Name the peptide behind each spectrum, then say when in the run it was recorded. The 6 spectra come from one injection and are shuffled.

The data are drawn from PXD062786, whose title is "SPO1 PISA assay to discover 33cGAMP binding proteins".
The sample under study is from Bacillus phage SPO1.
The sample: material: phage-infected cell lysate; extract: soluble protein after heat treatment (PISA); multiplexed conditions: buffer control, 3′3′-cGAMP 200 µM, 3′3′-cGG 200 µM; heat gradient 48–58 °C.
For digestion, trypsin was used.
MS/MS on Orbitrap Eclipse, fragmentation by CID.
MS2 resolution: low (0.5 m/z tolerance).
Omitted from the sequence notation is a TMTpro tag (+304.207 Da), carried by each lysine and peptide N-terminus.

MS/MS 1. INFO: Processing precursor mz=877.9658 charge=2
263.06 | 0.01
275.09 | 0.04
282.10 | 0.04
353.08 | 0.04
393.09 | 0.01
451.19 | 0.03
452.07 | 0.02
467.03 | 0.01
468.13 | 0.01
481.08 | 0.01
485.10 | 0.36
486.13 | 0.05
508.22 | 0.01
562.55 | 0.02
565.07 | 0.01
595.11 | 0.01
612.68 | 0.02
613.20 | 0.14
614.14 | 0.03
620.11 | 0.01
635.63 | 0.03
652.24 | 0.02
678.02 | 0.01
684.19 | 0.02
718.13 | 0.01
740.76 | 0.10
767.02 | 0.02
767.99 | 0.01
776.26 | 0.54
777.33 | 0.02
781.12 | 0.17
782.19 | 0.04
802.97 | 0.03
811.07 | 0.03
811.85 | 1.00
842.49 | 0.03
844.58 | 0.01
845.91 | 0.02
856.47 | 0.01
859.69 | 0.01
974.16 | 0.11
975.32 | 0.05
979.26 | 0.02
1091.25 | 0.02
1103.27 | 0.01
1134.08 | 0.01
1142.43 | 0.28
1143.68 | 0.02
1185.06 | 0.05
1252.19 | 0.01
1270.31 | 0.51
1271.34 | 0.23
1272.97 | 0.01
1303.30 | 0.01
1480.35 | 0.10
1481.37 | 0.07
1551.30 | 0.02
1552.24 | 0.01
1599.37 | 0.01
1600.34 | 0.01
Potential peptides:
- FLSEPTYQPIAAN (0.99)
Peak labels: 275.09: y3; 485.10: y5; 613.20: y6; 776.26: y7; 974.16: y9; 652.24: b3; 781.12: b4; 979.26: b6; 1142.43: b7; 1270.31: b8; 1480.35: b10; 486.13: y5 isotope; 614.14: y6 isotope; 777.33: y7 isotope; 782.19: b4 isotope; 975.32: y9 isotope; 1271.34: b8 isotope; 1481.37: b10 isotope
RT (min): 148.1

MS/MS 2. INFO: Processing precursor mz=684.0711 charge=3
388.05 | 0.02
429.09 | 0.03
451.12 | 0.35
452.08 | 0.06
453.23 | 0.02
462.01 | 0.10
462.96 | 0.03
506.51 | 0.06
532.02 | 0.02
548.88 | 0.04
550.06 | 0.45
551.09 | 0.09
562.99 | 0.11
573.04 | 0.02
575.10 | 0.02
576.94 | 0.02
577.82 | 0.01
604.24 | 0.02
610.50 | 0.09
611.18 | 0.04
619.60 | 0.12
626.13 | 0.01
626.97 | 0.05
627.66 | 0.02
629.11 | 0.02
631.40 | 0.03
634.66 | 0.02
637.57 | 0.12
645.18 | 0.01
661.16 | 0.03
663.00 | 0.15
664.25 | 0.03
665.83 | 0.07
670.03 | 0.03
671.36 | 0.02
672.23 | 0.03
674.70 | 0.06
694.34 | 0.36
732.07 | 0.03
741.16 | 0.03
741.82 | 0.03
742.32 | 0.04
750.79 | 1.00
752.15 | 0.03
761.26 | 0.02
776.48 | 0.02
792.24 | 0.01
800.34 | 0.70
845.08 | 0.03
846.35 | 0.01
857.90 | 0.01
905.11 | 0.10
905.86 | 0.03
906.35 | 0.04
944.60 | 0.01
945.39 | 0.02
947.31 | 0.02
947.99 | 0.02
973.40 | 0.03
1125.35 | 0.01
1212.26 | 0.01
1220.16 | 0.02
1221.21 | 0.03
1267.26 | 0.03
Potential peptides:
- LNAEIQGDELIVK (0.99)
Peak labels: 451.12: y1; 550.06: y2; 663.00: y3; 905.11: y5; 732.07: b4; 845.08: b5; 973.40: b6; 637.57: b9^2; 694.34: b10^2; 750.79: b11^2; 800.34: b12^2; 506.51: b7-H2O^2; 575.10: a3; 452.08: y1 isotope; 551.09: y2 isotope
RT (min): 153.7

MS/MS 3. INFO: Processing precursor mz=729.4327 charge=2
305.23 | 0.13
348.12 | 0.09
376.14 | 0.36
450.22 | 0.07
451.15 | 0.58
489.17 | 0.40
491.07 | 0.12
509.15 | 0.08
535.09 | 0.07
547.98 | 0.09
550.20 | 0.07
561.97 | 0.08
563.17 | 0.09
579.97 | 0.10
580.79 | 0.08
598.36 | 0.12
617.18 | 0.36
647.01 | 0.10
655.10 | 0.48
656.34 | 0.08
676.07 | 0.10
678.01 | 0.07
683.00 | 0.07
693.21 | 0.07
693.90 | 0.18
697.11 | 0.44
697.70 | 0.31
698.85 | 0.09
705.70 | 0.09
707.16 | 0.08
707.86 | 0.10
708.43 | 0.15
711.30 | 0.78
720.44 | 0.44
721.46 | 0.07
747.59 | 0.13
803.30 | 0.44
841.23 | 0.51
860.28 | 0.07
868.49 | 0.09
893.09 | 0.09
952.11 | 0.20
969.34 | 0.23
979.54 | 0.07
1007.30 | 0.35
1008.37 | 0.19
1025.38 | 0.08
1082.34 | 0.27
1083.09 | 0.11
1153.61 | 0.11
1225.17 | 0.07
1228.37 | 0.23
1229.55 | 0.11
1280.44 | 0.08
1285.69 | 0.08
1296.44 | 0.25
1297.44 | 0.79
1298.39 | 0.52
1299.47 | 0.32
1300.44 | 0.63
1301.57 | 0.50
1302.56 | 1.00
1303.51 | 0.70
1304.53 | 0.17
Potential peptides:
- AIQGEGFK (0.98)
Peak labels: 451.15: y1; 598.36: y2; 655.10: y3; 841.23: y5; 969.34: y6; 1082.34: y7; 376.14: b1; 489.17: b2; 617.18: b3; 803.30: b5; 860.28: b6; 1007.30: b7; 348.12: a1; 720.44: p-H2O^2; 1008.37: b7 isotope
RT (min): 83.2

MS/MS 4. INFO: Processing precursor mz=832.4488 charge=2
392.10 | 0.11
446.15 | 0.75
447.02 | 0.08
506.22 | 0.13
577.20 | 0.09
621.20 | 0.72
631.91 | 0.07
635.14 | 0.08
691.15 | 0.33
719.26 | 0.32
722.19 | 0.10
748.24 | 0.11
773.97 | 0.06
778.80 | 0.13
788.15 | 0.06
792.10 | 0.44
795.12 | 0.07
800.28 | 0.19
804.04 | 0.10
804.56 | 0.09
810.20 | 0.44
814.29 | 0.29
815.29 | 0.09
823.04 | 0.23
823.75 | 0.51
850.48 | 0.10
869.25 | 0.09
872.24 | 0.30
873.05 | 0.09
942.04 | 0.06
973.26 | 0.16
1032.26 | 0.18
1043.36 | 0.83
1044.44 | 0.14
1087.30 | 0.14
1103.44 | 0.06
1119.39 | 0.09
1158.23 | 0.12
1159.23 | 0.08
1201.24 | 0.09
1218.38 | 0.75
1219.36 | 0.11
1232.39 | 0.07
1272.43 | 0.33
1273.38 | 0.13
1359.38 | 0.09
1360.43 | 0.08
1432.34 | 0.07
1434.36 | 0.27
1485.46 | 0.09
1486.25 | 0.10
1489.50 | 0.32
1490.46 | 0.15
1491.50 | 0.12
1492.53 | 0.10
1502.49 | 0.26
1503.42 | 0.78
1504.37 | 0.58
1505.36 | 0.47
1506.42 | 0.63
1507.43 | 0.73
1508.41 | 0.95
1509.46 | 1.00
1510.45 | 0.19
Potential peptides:
- SNANTPTLDSLAR (0.99)
Peak labels: 446.15: y4; 872.24: y8; 1087.30: y10; 1272.43: y12; 392.10: b1; 506.22: b2; 577.20: b3; 691.15: b4; 792.10: b5; 1103.44: b8; 1218.38: b9; 1489.50: b12; 973.26: y9 or b7-NH3; 823.04: p-H2O^2; 447.02: y4 isotope; 873.05: y8 isotope; 1219.36: b9 isotope; 1273.38: y12 isotope; 1490.46: b12 isotope
RT (min): 80.6

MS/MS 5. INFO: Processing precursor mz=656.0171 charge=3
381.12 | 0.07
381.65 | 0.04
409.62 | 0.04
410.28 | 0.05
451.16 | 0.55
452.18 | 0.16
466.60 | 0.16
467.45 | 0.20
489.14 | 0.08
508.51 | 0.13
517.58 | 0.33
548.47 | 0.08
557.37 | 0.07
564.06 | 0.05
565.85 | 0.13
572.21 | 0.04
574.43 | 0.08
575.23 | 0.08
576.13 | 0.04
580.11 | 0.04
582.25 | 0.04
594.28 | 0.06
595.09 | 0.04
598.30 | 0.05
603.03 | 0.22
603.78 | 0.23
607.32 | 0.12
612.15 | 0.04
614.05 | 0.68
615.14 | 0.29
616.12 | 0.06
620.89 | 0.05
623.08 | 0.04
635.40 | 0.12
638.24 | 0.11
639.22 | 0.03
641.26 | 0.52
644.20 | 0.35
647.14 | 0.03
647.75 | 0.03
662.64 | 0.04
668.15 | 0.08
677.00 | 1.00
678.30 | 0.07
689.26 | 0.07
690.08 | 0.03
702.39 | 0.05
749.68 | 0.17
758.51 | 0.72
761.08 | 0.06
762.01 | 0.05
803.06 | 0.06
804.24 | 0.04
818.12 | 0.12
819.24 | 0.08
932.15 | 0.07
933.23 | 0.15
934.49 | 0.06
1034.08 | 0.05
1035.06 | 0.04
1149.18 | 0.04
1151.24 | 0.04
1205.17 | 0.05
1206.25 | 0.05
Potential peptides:
- ALSLNETDGFM(diox)K (0.90)
Peak labels: 451.16: y1; 614.05: y2; 381.12: y3^2; 818.12: y4; 409.62: y4^2; 933.23: y5; 582.25: y7^2; 489.14: b2; 689.26: b4; 466.60: b6^2; 574.43: b8^2; 603.03: b9^2; 677.00: b10^2; 758.51: b11^2; 565.85: b8-H2O^2; 517.58: y6^2 or b7^2; 668.15: b10-H2O^2 or b10-NH3^2; 749.68: b11-H2O^2 or b11-NH3^2; 452.18: y1 isotope; 615.14: y2 isotope; 690.08: b4 isotope; 819.24: y4 isotope
RT (min): 130.1

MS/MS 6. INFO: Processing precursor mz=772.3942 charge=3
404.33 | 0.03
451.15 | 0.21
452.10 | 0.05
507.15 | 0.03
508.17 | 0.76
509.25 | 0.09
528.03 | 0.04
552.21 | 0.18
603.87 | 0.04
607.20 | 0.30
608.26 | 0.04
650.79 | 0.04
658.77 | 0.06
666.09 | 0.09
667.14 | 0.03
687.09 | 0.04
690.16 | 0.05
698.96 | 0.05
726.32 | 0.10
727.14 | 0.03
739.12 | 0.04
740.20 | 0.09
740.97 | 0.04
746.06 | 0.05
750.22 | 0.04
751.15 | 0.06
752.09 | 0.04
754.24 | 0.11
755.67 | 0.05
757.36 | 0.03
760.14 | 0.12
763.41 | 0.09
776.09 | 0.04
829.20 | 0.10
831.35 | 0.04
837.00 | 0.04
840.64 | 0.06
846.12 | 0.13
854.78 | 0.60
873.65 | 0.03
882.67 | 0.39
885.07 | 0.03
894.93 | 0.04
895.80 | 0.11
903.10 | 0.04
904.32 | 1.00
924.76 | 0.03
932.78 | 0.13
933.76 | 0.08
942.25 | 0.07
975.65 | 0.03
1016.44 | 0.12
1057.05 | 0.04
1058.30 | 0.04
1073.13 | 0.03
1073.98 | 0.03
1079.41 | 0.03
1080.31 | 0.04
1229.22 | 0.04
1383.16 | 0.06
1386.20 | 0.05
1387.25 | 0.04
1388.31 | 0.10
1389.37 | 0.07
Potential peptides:
- M(ox)TLYLDGDSNDYVGK (0.99)
Peak labels: 451.15: y1; 508.17: y2; 607.20: y3; 687.09: y10^2; 666.09: b3; 829.20: b4; 942.25: b5; 658.77: b9^2; 854.78: b12^2; 904.32: b13^2; 895.80: b13-H2O^2 or b13-NH3^2; 932.78: b14^2 or y14^2; 509.25: y2 isotope; 608.26: y3 isotope; 667.14: b3 isotope
RT (min): 119.5